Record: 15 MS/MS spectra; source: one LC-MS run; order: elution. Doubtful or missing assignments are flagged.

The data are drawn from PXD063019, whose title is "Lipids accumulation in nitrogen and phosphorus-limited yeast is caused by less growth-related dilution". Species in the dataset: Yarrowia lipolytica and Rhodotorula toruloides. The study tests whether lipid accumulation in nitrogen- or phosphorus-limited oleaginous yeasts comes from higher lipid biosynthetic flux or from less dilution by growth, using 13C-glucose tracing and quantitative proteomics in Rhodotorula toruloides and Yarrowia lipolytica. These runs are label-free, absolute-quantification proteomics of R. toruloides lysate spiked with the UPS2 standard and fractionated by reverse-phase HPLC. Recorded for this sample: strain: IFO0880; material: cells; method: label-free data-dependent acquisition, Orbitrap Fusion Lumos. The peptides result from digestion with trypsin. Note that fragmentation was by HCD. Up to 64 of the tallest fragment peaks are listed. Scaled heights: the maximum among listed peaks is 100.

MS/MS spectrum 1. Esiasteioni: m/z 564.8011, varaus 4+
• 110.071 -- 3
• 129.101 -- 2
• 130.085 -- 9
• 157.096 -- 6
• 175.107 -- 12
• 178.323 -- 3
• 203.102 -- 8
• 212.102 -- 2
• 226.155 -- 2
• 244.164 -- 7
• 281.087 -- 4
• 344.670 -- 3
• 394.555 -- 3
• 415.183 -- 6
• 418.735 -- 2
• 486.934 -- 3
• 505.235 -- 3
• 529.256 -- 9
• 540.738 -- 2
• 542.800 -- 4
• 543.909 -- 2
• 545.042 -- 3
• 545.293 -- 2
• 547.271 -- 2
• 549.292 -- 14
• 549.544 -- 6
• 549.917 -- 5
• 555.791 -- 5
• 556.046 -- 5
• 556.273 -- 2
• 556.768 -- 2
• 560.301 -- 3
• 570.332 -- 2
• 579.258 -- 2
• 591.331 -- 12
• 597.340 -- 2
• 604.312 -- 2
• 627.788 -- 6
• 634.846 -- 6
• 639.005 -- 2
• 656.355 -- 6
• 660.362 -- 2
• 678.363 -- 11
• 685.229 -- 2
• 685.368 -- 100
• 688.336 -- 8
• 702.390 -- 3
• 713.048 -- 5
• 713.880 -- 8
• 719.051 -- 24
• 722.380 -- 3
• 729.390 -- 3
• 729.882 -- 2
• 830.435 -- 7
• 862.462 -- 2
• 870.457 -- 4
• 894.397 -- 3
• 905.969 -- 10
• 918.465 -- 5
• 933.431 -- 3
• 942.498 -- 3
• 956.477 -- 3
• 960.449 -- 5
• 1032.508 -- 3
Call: TTSSRPSLASSPPRPHPGQAPK (confidence 0.99)
Precursor error: -0.8 ppm
Backbone bonds with an ion: 11 of 21
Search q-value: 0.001
Neutral mass: 2255.175 Da
Specificity: one end was not made by the enzyme
Fragment matches: 685.37 y20+++, 719.05 y21+++, 175.11 a2, 591.33 y11++, 678.36 y13++, 130.09 y1-NH3, 713.88 y14++, 203.10 b2, 244.16 y2, 830.44 b8, 656.36 y19+++, 634.85 y12++, 542.80 y10++, 394.56 y11+++, 560.30 precursor-H2O++++, 110.07 imm. H, 862.46 y17++, 226.16 y2-H2O, 597.34 y6, 129.10 y1-H2O

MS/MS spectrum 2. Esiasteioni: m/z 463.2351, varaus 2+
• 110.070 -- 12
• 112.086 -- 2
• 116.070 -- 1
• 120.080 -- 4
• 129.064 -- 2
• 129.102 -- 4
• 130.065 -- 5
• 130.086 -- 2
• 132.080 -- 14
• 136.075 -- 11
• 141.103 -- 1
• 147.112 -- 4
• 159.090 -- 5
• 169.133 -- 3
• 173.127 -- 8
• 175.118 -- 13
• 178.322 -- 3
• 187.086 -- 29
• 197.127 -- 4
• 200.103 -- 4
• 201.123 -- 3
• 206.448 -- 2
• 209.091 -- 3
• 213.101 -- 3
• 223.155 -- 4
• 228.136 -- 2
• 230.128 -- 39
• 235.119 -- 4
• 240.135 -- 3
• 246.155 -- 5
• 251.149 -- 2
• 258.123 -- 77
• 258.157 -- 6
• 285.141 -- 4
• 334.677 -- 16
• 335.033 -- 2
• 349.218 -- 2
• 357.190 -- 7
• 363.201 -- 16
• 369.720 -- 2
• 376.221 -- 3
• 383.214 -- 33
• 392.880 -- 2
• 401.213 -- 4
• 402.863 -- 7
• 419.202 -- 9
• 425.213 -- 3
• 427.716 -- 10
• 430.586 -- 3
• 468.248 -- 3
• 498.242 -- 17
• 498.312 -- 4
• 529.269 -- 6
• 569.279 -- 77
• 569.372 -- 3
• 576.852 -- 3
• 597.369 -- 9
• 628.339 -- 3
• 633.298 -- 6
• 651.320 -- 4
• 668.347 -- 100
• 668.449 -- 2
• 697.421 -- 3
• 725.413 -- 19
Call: AWVADHAR (confidence 0.99)
Precursor error: -1.0 ppm
Backbone bonds with an ion: 7 of 7
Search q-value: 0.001
Neutral mass: 924.456 Da
Specificity: one end was not made by the enzyme
Fragment matches: 668.35 y6, 569.28 y5, 258.12 b2, 230.13 a2, 383.21 y3, 498.24 y4, 334.68 y6++, 175.12 y1, 110.07 imm. H, 427.72 y7++, 419.20 y7-NH3++, 357.19 b3, 159.09 imm. W, 246.16 y2, 651.32 y6-NH3, 285.14 y5++, 112.09 imm. R-NH3

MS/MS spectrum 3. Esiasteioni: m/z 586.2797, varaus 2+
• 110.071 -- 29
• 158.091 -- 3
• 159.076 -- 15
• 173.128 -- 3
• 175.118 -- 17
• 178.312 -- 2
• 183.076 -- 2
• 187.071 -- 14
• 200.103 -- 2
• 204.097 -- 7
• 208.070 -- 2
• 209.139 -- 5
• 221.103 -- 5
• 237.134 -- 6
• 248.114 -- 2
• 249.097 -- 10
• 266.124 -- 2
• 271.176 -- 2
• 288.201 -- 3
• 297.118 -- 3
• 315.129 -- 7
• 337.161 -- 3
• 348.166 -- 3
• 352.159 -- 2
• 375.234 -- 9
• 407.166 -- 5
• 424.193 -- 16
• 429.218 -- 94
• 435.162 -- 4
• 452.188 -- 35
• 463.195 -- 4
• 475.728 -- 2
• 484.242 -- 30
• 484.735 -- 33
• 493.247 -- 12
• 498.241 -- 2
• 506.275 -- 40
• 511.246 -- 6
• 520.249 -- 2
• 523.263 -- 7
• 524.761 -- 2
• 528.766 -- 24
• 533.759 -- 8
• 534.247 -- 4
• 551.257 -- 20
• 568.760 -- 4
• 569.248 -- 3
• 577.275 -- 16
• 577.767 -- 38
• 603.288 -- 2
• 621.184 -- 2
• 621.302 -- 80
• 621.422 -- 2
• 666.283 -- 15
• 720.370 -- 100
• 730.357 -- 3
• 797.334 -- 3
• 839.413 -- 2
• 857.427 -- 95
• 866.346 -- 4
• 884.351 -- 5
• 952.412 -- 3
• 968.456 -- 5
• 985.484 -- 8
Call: N[Deamidated]AQHVDMSIR (confidence 0.99)
Precursor error: -0.3 ppm
Backbone bonds with an ion: 9 of 9
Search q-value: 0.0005
Neutral mass: 1170.545 Da
Fragment matches: 720.37 y6, 857.43 y7, 429.22 y7++, 621.30 y5, 506.28 y4, 577.77 precursor-NH3++, 452.19 b4, 484.74 y8-NH3++, 484.24 y8-H2O++, 110.07 imm. H, 528.77 y9++, 551.26 b5, 175.12 y1, 424.19 a4, 577.28 precursor-H2O++, 159.08 a2, 666.28 b6, 187.07 b2, 493.25 y8++, 375.23 y3, 985.48 y8, 315.13 b3, 523.26 a5, 237.13 HV internal, 968.46 y8-NH3, 209.14 HV-CO internal, 884.35 b8, 866.35 b8-H2O, 435.16 b4-NH3, 288.20 y2, 297.12 b3-H2O, 158.09 y1-NH3, 337.16 AQH internal, 352.16 HVD internal, 200.10 AQ internal, 271.18 y2-NH3, 266.12 QH internal, 839.41 y7-H2O, 520.25 y9-NH3++, 603.29 y5-H2O

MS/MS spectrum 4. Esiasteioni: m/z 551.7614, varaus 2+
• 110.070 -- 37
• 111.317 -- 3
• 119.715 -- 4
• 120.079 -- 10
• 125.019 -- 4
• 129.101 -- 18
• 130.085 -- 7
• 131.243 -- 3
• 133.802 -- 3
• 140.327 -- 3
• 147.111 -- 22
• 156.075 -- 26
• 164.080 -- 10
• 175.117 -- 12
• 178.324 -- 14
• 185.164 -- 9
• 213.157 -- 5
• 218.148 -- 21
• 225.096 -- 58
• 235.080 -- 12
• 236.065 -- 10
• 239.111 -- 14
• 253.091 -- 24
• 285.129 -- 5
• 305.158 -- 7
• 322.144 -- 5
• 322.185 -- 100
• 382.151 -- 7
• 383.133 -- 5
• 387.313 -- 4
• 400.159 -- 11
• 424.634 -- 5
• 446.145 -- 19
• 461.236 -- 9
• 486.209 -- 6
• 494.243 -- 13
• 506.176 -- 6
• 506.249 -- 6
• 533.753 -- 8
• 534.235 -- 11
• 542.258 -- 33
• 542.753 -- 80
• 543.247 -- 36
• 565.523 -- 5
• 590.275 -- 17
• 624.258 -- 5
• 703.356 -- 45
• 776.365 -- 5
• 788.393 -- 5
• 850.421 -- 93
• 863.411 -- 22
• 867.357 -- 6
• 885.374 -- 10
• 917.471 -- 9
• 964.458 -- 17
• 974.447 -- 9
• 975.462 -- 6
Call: DHFLENEAK (confidence 0.99)
Precursor error: -0.8 ppm
Backbone bonds with an ion: 7 of 8
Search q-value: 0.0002
Neutral mass: 1101.508 Da
Specificity: one end was not made by the enzyme
Fragment matches: 850.42 y7, 542.75 precursor-H2O++, 225.10 a2, 703.36 y6, 110.07 imm. H, 543.25 precursor-NH3++, 253.09 b2, 147.11 y1, 218.15 y2, 129.10 y1-H2O, 590.28 y5, 494.24 y8++, 235.08 b2-H2O, 400.16 b3, 885.37 b7, 120.08 imm. F, 461.24 y4, 130.09 y1-NH3, 382.15 b3-H2O, 867.36 b7-H2O

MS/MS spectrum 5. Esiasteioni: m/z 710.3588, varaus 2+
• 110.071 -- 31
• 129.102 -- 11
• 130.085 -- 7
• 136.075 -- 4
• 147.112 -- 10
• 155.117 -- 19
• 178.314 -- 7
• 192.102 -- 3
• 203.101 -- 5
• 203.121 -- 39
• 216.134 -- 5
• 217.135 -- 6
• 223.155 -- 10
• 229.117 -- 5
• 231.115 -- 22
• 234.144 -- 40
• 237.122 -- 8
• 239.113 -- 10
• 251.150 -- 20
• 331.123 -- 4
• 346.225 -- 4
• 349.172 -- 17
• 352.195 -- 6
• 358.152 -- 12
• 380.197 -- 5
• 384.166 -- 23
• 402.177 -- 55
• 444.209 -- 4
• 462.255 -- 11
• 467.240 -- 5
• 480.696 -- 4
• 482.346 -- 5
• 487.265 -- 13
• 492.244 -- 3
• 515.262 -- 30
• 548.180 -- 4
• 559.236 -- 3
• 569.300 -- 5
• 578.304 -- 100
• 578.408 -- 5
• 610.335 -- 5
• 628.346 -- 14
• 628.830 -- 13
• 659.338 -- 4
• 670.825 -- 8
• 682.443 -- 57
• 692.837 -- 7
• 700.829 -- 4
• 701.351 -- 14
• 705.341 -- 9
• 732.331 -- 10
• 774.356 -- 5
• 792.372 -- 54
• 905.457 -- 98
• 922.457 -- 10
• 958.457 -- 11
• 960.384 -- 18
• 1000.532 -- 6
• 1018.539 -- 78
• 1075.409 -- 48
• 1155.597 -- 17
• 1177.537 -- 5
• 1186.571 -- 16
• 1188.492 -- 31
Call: YTHLLSNQ[Deamidated]LDSK (confidence 0.55); or YTHLLSN[Deamidated]QLDSK (confidence 0.40)
Neutral mass: 1418.703 Da
Fragment matches (top candidate): 578.30 y10++, 905.46 y8, 1018.54 y9, 402.18 b3, 792.37 y7, 234.14 y2, 110.07 imm. H, 515.26 b4, 384.17 b3-H2O, 251.15 HL internal, 349.17 y3, 1155.60 y10, 1186.57 b10, 628.35 b5, 701.35 precursor-H2O++, 628.83 y11++, 487.27 a4, 958.46 b8, 129.10 y1-H2O, 462.26 y4, 147.11 y1, 223.16 HL-CO internal, 239.11 TH internal, 705.34 y6, 237.12 a2, 130.09 y1-NH3, 1000.53 y9-H2O, 352.20 THL internal, 610.34 b5-H2O, 774.36 y7-H2O, 216.13 y2-H2O, 229.12 LD internal, 569.30 y10-H2O++, 136.08 imm. Y, 331.12 SNQ[Deamidated] internal, 444.21 LSNQ[Deamidated] internal

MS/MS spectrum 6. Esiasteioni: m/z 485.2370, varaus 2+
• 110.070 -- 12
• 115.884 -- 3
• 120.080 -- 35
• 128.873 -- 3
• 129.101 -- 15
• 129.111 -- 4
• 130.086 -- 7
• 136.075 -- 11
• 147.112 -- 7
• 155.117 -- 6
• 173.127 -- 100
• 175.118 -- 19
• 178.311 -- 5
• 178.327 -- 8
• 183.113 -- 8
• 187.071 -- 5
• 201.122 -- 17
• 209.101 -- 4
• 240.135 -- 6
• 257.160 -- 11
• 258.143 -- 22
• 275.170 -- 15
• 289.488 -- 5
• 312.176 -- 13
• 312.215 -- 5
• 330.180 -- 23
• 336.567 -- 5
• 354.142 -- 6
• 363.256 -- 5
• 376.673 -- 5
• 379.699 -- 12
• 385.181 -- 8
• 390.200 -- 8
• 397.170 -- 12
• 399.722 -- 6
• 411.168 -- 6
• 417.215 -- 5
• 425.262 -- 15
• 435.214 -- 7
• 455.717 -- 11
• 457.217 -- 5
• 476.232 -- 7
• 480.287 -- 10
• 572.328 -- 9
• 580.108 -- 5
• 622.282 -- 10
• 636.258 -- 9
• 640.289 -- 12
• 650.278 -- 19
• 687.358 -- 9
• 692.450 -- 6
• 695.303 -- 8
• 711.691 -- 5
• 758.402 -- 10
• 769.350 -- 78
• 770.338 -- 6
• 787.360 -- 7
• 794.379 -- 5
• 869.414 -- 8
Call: SLFS[Dehydrated]YDQK (confidence 0.55); or SLFSYD[Dehydrated]QK (confidence 0.15); or S[Dehydrated]LFSYDQK (confidence 0.05); or something unlisted (confidence 0.25)
Neutral mass: 968.459 Da
Fragment matches (top candidate): 173.13 a2, 769.35 y6, 120.08 imm. F, 330.18 b3-H2O, 258.14 y2-NH3, 201.12 b2, 129.10 y1-H2O, 275.17 y2, 257.16 y2-H2O, 136.08 imm. Y, 622.28 y5, 695.30 b6, 385.18 y6++, 183.11 b2-H2O, 390.20 y3, 476.23 precursor-H2O++, 147.11 y1, 130.09 y1-NH3, 417.22 b4, 376.67 y6-NH3++

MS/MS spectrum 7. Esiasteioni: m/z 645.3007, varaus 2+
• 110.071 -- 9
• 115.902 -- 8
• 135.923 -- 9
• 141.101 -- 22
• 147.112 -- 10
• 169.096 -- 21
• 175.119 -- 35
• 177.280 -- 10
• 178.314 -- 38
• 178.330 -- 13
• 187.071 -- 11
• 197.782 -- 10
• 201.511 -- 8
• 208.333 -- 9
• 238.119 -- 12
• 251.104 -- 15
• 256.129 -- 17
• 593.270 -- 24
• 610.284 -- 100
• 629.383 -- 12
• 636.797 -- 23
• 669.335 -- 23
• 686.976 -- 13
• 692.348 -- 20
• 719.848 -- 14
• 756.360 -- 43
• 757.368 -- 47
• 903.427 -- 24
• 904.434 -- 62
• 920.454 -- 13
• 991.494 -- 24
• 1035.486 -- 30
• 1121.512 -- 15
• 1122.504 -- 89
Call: APSMFSLEHDR (confidence 0.99)
Precursor error: -0.1 ppm
Backbone bonds with an ion: 6 of 10
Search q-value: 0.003
Neutral mass: 1288.587 Da
Specificity: one end was not made by the enzyme
Fragment matches: 756.36 y6, 175.12 y1, 903.43 y7, 636.80 precursor-NH3++, 669.34 y5, 141.10 a2, 169.10 b2, 256.13 b3, 1121.51 y9, 238.12 b3-H2O, 110.07 imm. H

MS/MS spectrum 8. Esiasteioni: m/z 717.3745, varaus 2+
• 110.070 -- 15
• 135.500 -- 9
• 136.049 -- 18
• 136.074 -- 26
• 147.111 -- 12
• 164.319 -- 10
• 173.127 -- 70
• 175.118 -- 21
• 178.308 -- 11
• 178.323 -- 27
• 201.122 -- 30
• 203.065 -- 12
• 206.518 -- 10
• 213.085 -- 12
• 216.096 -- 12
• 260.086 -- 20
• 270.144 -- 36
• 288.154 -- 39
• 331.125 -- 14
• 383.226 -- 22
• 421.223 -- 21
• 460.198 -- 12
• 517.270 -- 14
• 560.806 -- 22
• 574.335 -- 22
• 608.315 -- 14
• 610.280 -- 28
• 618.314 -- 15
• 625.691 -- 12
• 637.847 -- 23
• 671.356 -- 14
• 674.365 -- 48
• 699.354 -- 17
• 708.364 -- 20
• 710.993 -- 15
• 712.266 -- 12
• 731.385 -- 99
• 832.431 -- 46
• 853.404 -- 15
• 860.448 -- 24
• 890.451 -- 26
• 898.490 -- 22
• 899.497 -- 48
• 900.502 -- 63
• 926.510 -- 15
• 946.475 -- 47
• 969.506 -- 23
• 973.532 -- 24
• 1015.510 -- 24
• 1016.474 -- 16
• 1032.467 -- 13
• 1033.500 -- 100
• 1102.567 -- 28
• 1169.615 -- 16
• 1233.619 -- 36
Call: SISLSNTGPGVM[Oxidation]VR (confidence 0.90); or SISLSNTGP[Oxidation]GVMVR (confidence 0.10)
Precursor error: +0.0 ppm
Backbone bonds with an ion: 9 of 13
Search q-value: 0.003
Neutral mass: 1432.734 Da
Specificity: one end was not made by the enzyme
Fragment matches (top candidate): 1033.50 y10, 731.39 y7, 173.13 a2, 674.37 y6, 946.48 y9, 832.43 y8, 288.15 b3, 1233.62 y12, 270.14 b3-H2O, 201.12 b2, 969.51 y10-CH4SO, 383.23 b4-H2O, 175.12 y1, 421.22 y3, 708.36 precursor-H2O++, 1016.47 y10-NH3, 1169.62 y12-CH4SO, 608.32 y12-H2O++, 216.10 NT internal

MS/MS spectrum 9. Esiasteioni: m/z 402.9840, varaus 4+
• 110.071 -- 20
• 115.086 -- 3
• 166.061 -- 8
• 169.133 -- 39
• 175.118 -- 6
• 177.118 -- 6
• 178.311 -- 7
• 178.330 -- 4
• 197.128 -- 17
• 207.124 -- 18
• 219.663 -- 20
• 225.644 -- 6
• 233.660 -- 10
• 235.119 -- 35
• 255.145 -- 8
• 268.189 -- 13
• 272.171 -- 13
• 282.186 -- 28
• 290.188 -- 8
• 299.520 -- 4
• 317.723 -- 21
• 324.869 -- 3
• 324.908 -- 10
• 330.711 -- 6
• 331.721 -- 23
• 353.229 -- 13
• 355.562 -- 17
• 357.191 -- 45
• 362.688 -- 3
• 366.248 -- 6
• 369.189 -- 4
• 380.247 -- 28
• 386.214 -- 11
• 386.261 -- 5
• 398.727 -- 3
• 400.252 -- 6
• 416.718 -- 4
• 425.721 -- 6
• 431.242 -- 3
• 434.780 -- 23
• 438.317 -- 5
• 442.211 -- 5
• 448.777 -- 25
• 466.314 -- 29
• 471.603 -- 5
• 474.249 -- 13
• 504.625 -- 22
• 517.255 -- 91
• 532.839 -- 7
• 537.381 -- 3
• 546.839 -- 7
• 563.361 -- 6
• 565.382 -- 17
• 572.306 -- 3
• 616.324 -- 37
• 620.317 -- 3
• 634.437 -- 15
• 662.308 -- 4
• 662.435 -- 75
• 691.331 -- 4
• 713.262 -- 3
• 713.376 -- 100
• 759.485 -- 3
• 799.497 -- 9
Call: PVRIPVPHPVMNPR (confidence 0.99)
Precursor error: -0.8 ppm
Backbone bonds with an ion: 13 of 13
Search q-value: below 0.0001
Neutral mass: 1607.907 Da
Fragment matches: 713.38 y6, 517.26 y4, 662.44 b6, 357.19 y6++, 169.13 a2, 616.32 y5, 235.12 PH internal, 466.31 b4, 282.19 b5++, 380.25 b7++, 448.78 b8++, 331.72 b6++, 504.63 y13+++, 110.07 imm. H, 207.12 PH-CO internal, 197.13 b2, 634.44 a6, 474.25 y8++, 272.17 y2, 353.23 b3, 386.21 y3, 233.66 b4++, 255.15 y2-NH3, 546.84 b10++, 175.12 y1, 177.12 b3++, 425.72 y7++, 563.36 b5, 438.32 a4, 471.60 y12+++, 442.21 PVMN internal, 299.52 b8+++, 369.19 y3-NH3, 572.31 y10++, 759.49 b7, 398.73 precursor-NH3++++, 431.24 PVPH internal

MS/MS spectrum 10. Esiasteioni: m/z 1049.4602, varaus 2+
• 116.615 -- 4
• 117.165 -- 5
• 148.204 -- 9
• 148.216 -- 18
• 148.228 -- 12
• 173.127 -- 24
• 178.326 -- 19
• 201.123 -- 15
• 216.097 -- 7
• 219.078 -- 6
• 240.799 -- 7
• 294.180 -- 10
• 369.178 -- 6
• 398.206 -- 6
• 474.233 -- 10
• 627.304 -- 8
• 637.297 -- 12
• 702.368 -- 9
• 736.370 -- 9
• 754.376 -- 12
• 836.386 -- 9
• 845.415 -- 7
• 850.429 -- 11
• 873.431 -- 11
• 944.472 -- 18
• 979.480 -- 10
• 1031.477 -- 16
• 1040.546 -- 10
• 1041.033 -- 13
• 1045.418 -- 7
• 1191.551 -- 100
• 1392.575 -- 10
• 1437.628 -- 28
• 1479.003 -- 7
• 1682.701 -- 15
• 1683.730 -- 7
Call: TVSQGGM[Oxidation]C[Nethylmaleimide]PDEAQDEIFK picked at isotope +2 (confidence 0.80); or something unlisted (confidence 0.20)
Neutral mass: 2096.906 Da (M+2 peak)
Fragment matches: 1191.55 y10, 173.13 a2, 201.12 b2, 850.43 y7, 294.18 y2, 979.48 y8, 398.21 b4-H2O

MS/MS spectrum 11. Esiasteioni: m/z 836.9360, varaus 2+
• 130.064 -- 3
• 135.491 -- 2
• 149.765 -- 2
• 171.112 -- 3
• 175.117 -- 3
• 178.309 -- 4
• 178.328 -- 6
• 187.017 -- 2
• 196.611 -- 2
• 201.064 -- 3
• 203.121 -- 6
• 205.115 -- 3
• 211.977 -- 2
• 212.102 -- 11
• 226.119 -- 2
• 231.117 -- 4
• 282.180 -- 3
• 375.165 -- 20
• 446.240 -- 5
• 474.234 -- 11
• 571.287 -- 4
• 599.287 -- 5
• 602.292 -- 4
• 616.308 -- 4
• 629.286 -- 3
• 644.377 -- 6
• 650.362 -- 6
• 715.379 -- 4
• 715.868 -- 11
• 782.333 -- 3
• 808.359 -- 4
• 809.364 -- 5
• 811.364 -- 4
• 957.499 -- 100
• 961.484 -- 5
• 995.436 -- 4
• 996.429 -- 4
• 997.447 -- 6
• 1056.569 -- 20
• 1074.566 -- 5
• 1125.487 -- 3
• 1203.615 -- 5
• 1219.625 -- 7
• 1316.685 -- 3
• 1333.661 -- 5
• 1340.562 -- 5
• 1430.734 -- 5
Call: IGAPNYVPTDQDILR picked at isotope +1 (confidence 0.99)
Backbone bonds with an ion: 8 of 14
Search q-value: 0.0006
Neutral mass: 1671.857 Da (M+1 peak)
Fragment matches: 957.50 y8, 1056.57 y9, 375.17 PNY internal, 212.10 PN internal, 715.87 y12++, 474.23 PNYV internal, 1219.63 y10, 644.38 y5, 1430.73 y12, 599.29 b6-NH3, 1333.66 y11, 571.29 PNYVP internal, 616.31 b6, 715.38 b7, 171.11 b2, 175.12 y1, 226.12 GAP internal

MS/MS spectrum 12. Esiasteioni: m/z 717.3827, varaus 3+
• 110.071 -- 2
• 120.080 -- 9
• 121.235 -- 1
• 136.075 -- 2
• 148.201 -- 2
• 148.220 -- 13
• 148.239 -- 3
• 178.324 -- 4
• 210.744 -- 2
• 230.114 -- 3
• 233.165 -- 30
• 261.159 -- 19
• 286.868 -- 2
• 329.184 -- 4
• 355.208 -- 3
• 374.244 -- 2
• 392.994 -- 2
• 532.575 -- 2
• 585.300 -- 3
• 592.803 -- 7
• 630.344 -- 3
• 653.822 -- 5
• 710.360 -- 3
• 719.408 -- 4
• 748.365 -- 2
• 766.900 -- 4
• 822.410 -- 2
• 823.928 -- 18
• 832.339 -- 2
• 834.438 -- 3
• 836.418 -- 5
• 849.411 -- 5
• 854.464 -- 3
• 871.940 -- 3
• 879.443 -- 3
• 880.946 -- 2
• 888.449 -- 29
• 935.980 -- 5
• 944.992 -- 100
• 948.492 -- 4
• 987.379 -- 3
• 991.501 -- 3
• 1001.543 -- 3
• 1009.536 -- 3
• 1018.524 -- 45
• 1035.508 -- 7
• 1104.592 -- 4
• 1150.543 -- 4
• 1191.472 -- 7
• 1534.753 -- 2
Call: IFLENIIRDSVTYTEHAK picked at isotope +1 (confidence 0.99)
Backbone bonds with an ion: 13 of 17
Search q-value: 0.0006
Neutral mass: 2149.126 Da (M+1 peak)
Fragment matches: 944.99 y16++, 1018.52 y17++, 233.17 a2, 888.45 y15++, 261.16 b2, 823.93 y14++, 120.08 imm. F, 1035.51 y9, 935.98 y16-H2O++, 849.41 y7, 653.82 y11++, 1150.54 y10, 766.90 y13++, 710.36 y12++, 879.44 y15-H2O++, 585.30 y5, 355.21 y3, 136.08 imm. Y, 374.24 b3, 110.07 imm. H, 748.37 y6

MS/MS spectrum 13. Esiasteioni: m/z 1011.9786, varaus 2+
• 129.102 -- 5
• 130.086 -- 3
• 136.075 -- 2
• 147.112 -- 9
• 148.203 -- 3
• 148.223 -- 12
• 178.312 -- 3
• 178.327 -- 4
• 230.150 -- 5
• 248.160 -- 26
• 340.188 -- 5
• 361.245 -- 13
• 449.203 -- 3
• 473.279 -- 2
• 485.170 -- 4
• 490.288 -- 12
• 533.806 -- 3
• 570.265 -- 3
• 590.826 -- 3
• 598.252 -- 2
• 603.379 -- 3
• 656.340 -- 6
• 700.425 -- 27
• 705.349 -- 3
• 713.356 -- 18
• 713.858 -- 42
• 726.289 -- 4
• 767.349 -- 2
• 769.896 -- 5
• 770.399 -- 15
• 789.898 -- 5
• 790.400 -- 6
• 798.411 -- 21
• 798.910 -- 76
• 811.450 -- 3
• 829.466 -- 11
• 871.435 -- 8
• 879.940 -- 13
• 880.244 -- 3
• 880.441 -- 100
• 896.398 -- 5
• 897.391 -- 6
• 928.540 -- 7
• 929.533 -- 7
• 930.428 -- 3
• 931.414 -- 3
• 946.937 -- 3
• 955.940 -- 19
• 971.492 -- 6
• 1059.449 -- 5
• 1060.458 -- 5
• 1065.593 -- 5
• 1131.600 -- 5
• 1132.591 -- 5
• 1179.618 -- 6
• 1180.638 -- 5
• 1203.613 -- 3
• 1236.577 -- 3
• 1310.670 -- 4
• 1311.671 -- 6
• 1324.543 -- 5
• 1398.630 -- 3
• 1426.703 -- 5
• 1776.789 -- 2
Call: LC[Trioxidation]YGLDMNHVEPIEITK (confidence 0.90)
Precursor error: -0.6 ppm
Backbone bonds with an ion: 14 of 16
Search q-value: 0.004
Neutral mass: 2021.943 Da
Fragment matches: 700.43 y6, 248.16 y2, 798.41 y14++, 713.36 y12++, 879.94 y15++, 361.25 y3, 490.29 y4, 829.47 y7, 147.11 y1, 871.44 y15-NH3++, 928.54 y8, 790.40 y14-NH3++ isotope, 1065.59 y9, 789.90 y14-NH3++, 129.10 y1-H2O, 230.15 y2-H2O, 340.19 EPI internal, 769.90 y13++, 485.17 b4, 1310.67 y11, 130.09 y1-NH3, 946.94 y16-NH3++, 449.20 YGLD internal, 811.45 y7-H2O, 603.38 y5, 767.35 b13++, 136.08 imm. Y, 598.25 b5

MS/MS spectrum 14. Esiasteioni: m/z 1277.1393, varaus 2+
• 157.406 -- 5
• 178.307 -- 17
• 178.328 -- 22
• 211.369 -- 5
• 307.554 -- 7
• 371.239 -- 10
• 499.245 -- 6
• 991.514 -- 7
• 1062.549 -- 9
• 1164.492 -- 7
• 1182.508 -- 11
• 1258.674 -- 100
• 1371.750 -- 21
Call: TLYSSGSEEDLLPVAEQVYTPVR (confidence 0.60); or something unlisted (confidence 0.40)
Neutral mass: 2552.264 Da
Fragment matches: 1258.67 y11, 1371.75 y12, 1182.51 b11, 371.24 y3, 1062.55 y9, 1164.49 b11-H2O, 991.51 y8

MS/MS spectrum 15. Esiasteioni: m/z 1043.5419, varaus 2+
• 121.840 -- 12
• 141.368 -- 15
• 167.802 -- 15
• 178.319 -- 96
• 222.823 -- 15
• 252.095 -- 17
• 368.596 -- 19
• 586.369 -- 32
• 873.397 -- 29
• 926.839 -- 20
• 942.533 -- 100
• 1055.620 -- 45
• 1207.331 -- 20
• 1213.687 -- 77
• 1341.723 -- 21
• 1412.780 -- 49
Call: IGGSTEEAQSAIGAEVGGALIR (confidence 0.90)
Precursor error: -0.5 ppm
Backbone bonds with an ion: 5 of 21
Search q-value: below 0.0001
Neutral mass: 2085.069 Da
Specificity: one end was not made by the enzyme
Fragment matches: 942.53 y10, 1213.69 y13, 1412.78 y15, 1055.62 y11, 586.37 y6, 873.40 b9